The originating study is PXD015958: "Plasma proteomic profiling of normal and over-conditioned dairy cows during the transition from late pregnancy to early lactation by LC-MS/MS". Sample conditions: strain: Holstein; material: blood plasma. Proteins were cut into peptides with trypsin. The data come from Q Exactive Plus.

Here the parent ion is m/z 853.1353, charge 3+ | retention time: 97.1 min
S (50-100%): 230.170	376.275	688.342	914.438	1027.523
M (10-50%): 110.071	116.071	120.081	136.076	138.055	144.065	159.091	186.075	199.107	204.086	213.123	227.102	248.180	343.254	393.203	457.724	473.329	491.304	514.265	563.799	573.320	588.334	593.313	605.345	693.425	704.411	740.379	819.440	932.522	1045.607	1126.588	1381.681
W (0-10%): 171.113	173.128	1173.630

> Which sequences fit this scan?
[TMT6plex]-GTGQDPELVADSILIDVNDK[TMT6plex]
Est. probability: 0.90
Also possible: none found

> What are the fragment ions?
171.11 internal-VA, 199.11 internal-PE-CO, 227.10 internal-PE, 230.17 tag ion, 376.28 y1, 491.30 y2, 573.32 b4, 605.35 y3, 688.34 b5, 704.41 y4, 819.44 y5, 914.44 b7, 932.52 y6, 1027.52 b8, 1045.61 y7, 1126.59 b9, 1381.68 b12-H2O